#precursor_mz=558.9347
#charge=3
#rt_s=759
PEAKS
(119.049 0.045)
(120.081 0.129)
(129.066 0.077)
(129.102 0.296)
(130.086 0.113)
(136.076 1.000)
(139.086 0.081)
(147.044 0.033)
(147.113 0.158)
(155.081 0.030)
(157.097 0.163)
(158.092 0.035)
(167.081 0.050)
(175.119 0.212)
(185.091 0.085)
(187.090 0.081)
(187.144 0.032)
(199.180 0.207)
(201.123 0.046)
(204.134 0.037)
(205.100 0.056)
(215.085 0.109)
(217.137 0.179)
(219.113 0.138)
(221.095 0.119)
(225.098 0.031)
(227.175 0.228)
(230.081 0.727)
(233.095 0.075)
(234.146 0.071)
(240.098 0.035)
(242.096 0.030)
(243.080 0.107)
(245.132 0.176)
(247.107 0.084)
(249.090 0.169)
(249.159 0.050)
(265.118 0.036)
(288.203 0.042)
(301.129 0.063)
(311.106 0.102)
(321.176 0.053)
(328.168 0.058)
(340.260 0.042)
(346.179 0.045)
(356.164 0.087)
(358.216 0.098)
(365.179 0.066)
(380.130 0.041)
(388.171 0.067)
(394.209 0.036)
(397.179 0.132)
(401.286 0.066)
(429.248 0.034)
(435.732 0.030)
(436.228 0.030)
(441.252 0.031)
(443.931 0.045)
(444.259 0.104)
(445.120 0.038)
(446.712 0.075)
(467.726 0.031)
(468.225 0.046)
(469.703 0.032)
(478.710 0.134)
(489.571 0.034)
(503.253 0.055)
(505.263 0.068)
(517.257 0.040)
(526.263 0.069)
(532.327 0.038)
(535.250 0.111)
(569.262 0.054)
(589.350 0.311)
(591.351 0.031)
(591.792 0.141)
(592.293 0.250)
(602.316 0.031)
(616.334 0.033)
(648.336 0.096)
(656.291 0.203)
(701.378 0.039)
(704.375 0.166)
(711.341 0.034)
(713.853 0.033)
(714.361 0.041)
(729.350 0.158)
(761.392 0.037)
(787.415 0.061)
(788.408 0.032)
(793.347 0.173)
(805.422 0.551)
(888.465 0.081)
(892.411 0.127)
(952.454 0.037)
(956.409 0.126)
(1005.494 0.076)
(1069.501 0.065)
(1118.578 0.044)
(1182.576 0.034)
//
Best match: MTM(+15.99)LLLYHSTM(+15.99)SSK (confidence 0.70); M(+15.99)TMLLLYHSTM(+15.99)SSK (confidence 0.30)
The fragments leave the site open.
Species: Homo sapiens
What each peak is, assuming the first: 129.102 (y1-H2O) | 130.086 (y1-NH3) | 136.076 (immonium Y) | 147.113 (y1) | 205.100 (a2) | 215.085 (b2-H2O) | 233.095 (b2) | 234.146 (y2) | 321.176 (y3) | 340.260 (int LLL) | 365.179 (y7-CH4SO++) | 380.130 (b3) | 388.171 (y7-H2O++) | 397.179 (y7++) | 446.712 (y8-CH4SO++) | 469.703 (y8-H2O++) | 478.710 (y8++) | 503.253 (y9-CH4SO++) | 505.263 (y5-CH4SO) | 535.250 (y9++) | 569.262 (y5) | 591.792 (y10++) | 592.293 (y6-CH4SO) | 616.334 (y11-CH4SO++) | 648.336 (y11++) | 656.291 (y6) | 701.378 (b6-H2O) | 729.350 (y7-CH4SO) | 793.347 (y7) | 892.411 (y8-CH4SO) | 956.409 (y8) | 1005.494 (y9-CH4SO) | 1069.501 (y9) | 1118.578 (y10-CH4SO) | 1182.576 (y10)

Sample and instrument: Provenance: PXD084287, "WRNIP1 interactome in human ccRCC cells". The sample was sourced from Homo sapiens. Sample details: strain: 786-O; material: cell lysate immunoprecipitate; health: clear cell renal cell carcinoma; treatment: MG132; time: 6 h; extract: anti-WRNIP1 immunoprecipitation. Peptides were generated by digestion with trypsin. These are HCD spectra acquired on Q Exactive HF.